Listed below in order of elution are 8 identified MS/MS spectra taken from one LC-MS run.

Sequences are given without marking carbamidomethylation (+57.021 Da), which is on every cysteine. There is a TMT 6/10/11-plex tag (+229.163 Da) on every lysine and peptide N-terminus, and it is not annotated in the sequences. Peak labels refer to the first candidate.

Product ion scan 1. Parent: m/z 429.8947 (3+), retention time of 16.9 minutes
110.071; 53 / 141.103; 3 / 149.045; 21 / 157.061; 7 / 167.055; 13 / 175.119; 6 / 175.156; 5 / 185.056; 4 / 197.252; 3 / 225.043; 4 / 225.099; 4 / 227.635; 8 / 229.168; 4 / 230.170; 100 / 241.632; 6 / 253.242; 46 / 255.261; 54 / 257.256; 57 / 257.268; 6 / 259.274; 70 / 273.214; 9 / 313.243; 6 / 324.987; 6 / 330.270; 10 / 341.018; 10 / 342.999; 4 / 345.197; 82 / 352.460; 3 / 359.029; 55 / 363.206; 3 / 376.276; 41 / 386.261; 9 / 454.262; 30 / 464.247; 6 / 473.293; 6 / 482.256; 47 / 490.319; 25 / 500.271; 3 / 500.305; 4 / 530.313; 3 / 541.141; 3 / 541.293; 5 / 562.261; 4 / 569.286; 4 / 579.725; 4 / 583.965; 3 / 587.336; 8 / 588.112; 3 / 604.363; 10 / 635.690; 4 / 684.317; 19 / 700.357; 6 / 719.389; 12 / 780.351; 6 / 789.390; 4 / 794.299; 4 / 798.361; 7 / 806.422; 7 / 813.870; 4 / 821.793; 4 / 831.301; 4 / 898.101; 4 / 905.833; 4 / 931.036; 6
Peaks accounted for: y1 at 376.28, y2 at 490.32, y3 at 604.36, y4 at 719.39, y5 at 806.42, b1 at 345.20, b2 at 482.26, b2(2+) at 241.63, b3 at 569.29, b4 at 684.32, b5 at 798.36, y2-NH3 at 473.29, y3-NH3 at 587.34, y5-NH3 at 789.39, b2-H2O at 464.25, b5-H2O at 780.35, a2 at 454.26, a3 at 541.29, imm H at 110.07, tag ion at 230.17
Peptide call: DHSDNNK (99%)

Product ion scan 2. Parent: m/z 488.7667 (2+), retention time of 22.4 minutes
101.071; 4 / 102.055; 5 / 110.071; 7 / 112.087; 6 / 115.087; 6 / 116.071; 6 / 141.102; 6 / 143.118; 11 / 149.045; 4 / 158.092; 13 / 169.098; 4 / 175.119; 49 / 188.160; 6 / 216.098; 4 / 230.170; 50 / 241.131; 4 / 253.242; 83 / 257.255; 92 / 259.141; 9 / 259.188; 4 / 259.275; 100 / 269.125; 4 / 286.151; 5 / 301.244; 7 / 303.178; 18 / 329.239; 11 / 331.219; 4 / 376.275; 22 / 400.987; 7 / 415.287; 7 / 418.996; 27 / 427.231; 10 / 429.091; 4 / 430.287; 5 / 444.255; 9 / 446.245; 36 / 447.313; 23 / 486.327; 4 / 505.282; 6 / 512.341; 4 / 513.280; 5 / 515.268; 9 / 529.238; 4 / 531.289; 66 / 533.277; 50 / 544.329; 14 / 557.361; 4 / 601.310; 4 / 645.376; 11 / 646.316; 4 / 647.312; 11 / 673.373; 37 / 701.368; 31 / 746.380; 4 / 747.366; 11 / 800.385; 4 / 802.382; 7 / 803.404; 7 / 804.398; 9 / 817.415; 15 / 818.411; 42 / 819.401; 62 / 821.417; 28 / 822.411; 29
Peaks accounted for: y1 at 175.12, y4 at 444.26, y5 at 531.29, y6 at 646.32, b1 at 331.22, b2 at 446.25, b3 at 533.28, b5 at 701.37, y1-NH3 at 158.09, y2-NH3 at 259.14, y4-NH3 at 427.23, y5-H2O at 513.28, b3-H2O at 515.27, a3 at 505.28, a5 at 673.37, imm R-NH3 at 112.09, tag ion at 230.17
Peptide call: TDSPATR (98%)

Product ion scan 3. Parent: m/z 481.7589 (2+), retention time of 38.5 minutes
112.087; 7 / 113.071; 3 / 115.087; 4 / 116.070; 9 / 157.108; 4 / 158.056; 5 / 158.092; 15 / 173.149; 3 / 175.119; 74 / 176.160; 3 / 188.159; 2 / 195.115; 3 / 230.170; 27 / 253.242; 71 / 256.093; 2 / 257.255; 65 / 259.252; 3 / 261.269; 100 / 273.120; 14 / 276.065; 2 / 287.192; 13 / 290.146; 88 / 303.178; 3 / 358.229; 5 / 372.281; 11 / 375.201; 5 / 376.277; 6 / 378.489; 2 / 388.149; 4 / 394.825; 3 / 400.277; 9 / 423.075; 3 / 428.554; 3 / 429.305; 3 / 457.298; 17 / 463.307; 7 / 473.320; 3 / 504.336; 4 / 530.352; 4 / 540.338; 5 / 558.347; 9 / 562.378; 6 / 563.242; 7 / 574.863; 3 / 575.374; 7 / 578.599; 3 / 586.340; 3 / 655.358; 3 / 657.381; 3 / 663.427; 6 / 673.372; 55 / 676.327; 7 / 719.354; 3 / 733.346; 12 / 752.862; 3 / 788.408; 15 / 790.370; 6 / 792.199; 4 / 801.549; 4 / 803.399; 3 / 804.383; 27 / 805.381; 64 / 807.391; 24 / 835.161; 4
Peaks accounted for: y1 at 175.12, y2 at 290.15, y5 at 563.24, y6 at 676.33, b1 at 287.19, b2 at 400.28, b3 at 457.30, b4 at 558.35, b5 at 673.37, y1-H2O at 157.11, y1-NH3 at 158.09, y2-NH3 at 273.12, y3-NH3 at 388.15, b4-H2O at 540.34, b5-H2O at 655.36, a2 at 372.28, a3 at 429.31, a4 at 530.35, imm R-NH3 at 112.09, tag ion at 230.17
Peptide call: GLGTDDR (99%)

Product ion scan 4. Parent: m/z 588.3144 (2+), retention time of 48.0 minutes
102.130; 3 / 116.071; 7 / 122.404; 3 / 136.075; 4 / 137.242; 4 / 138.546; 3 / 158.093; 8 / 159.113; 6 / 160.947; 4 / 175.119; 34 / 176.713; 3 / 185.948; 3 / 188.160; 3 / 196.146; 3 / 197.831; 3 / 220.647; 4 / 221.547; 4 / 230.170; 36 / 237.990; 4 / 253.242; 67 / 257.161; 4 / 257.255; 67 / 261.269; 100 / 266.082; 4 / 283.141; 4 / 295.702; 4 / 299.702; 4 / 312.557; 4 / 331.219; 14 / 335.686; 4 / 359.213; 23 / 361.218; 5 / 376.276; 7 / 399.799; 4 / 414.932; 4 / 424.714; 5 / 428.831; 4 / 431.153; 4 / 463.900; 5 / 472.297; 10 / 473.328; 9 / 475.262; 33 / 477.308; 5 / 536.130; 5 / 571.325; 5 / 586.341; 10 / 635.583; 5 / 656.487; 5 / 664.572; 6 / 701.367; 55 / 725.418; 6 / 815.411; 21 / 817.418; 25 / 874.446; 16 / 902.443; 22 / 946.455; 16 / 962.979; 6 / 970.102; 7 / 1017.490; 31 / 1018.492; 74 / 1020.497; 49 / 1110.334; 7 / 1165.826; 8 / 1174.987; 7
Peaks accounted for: y1 at 175.12, y3 at 361.22, y4 at 475.26, y7 at 817.42, b1 at 359.21, b2 at 472.30, b3 at 586.34, b4 at 701.37, b5 at 815.41, b6 at 902.44, y1-NH3 at 158.09, y2-NH3 at 257.16, a1 at 331.22, a6 at 874.45, int(NDNS) at 431.15, tag ion at 230.17
Peptide call: EINDNSVR (99%)

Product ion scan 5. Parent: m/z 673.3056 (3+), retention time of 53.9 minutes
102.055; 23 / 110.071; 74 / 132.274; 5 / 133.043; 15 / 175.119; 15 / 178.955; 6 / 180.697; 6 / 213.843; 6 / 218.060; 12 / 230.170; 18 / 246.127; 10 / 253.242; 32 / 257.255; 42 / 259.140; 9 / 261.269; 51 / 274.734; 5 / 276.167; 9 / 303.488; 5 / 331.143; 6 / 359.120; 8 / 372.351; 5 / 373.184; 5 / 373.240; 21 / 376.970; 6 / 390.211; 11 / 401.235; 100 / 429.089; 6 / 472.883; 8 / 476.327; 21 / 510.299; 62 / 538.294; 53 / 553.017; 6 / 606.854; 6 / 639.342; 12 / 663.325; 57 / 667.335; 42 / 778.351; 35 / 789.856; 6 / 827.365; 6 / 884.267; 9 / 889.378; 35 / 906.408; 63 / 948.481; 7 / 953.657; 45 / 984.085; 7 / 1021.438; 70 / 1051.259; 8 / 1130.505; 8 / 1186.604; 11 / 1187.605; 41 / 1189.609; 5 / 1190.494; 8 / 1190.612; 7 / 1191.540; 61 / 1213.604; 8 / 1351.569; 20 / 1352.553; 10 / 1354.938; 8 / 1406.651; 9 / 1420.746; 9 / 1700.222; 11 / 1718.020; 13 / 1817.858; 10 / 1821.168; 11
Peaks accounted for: y1 at 175.12, y2 at 276.17, y3 at 390.21, y5 at 663.33, y6 at 778.35, y7 at 906.41, y8 at 1021.44, y10 at 1191.54, y11 at 1351.57, b3 at 401.24, b4 at 538.29, b5 at 667.34, b6 at 827.37, y2-NH3 at 259.14, y3-NH3 at 373.18, y7-NH3 at 889.38, a3 at 373.24, a4 at 510.30, a5 at 639.34, int(CG) at 218.06, int(CGI) at 331.14, int(DQD) at 359.12, imm E at 102.06, imm H at 110.07, imm C(cam) at 133.04, tag ion at 230.17
Peptide call: GGGHECGIDQDCINTR (99%)

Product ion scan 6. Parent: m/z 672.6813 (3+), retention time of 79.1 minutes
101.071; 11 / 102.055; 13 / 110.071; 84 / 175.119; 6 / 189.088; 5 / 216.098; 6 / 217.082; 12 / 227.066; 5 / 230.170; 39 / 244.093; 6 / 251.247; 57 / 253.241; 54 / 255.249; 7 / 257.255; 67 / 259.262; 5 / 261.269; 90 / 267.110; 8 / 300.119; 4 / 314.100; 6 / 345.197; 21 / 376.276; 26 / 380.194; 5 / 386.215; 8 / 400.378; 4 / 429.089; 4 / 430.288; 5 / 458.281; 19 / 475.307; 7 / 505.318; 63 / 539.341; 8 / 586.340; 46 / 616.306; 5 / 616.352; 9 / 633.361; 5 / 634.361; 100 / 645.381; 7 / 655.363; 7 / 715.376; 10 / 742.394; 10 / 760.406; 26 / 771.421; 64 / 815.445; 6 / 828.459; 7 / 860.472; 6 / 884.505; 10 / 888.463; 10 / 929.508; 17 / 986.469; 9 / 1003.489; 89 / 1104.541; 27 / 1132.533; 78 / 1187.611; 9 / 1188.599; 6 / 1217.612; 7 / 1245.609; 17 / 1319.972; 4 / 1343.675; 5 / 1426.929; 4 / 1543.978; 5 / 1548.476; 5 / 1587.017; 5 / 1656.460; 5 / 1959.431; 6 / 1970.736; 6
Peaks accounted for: y1 at 376.28, y2 at 505.32, y3 at 634.36, y4 at 771.42, y4(2+) at 386.22, y5 at 884.51, y9 at 1343.68, b1 at 345.20, b2 at 458.28, b3 at 586.34, b5 at 760.41, b6 at 888.46, b7 at 1003.49, b8 at 1132.53, b9 at 1245.61, y3-H2O at 616.35, b4-H2O at 655.36, b5-H2O at 742.39, b7-NH3 at 986.47, a2 at 430.29, a6 at 860.47, a8 at 1104.54, int(QS) at 216.10, int(QD) at 244.09, int(HE) at 267.11, int(ELH) at 380.19, imm Q at 101.07, imm E at 102.06, imm H at 110.07, tag ion at 230.17
Peptide call: DLQSSQDELHEEK (99%)

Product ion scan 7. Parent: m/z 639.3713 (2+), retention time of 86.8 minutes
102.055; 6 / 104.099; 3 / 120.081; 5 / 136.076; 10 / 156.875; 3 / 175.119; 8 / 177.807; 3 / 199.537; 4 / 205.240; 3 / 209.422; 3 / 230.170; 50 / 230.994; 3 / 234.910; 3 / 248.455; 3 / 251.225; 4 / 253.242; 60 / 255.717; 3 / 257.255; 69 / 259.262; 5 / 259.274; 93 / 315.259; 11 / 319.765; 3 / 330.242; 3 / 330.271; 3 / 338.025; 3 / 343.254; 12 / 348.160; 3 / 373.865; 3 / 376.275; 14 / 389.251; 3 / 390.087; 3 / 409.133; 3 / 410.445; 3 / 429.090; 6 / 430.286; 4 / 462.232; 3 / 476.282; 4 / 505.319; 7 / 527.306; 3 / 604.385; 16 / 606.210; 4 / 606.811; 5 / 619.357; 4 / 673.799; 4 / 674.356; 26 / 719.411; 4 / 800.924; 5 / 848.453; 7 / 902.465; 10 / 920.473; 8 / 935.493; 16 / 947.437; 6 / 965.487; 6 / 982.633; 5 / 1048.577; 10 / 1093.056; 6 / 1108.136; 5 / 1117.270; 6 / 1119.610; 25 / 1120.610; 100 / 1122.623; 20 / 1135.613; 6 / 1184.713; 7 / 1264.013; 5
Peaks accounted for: y1 at 376.28, y2 at 505.32, y3 at 604.39, y4 at 719.41, y5 at 848.45, y6 at 935.49, b1 at 343.25, b2 at 430.29, b4 at 674.36, b6 at 902.47, a1 at 315.26, imm E at 102.06, tag ion at 230.17
Peptide call: LSEDVEK (99%)

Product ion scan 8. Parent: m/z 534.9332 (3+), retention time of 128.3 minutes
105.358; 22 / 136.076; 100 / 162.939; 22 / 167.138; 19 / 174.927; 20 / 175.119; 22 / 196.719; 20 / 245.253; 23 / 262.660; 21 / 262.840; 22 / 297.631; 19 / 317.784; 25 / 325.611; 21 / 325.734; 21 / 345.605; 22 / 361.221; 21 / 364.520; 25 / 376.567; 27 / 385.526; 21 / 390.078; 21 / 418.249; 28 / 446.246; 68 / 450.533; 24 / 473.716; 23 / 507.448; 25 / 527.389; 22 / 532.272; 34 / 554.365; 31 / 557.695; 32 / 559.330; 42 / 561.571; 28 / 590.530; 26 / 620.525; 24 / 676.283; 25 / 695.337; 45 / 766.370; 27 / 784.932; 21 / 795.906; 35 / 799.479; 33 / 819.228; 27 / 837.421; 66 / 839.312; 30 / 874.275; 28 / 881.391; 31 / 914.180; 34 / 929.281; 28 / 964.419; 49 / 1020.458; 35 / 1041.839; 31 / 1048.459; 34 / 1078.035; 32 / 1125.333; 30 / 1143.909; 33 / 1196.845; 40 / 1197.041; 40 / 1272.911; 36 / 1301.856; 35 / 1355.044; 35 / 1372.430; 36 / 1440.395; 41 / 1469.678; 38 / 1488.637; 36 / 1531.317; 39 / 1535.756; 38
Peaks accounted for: y1 at 175.12, y4 at 532.27, y5 at 695.34, y6 at 766.37, b2 at 446.25, b3 at 559.33, b5 at 837.42, a2 at 418.25, imm Y at 136.08
Peptide call: ESIYDAYEEVR (99%)

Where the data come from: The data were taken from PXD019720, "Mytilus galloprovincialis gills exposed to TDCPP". The sample was taken from Mytilus galloprovincialis. The sample was digested using trypsin. MS/MS acquired on LTQ Orbitrap Elite.